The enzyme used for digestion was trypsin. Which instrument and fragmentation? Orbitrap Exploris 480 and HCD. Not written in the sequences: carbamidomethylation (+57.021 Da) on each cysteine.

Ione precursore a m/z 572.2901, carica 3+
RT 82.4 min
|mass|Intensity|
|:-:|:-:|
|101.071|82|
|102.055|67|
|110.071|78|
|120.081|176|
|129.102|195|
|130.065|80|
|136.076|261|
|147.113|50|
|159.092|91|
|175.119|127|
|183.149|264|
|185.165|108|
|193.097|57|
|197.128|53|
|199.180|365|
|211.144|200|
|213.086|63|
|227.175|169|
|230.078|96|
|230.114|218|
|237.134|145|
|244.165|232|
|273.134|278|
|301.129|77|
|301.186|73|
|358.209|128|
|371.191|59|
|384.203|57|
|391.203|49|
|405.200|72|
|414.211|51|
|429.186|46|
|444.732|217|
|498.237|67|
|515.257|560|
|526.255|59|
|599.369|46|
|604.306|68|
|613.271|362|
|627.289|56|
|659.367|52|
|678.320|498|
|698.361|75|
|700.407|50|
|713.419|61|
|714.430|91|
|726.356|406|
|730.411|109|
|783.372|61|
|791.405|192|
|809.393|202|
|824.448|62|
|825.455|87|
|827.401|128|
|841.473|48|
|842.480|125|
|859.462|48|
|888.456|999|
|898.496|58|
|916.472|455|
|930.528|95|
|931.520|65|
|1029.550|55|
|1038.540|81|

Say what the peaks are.
175.119 (y1+); 515.257 (y4+); 678.320 (y5+); 791.405 (y6+); 888.456 (y7+); 444.732 (y7++); 237.134 (b2+); 384.203 (b3+); 613.271 (b5+); 726.356 (b6+); 827.401 (b7+); 809.393 (b7-H2O+); 405.200 (b7-H2O++); 698.361 (a6+); 183.149 (int. PL-CO); 211.144 (int. PL); 230.078 (int. DN); 102.055 (imm(E)); 110.071 (imm(H)); 120.081 (imm(F)); 136.076 (imm(Y))

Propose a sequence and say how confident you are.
{"VHFDNLTPLYPNER": 0.99}

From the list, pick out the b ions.
b2, b3, b5, b6 and b7.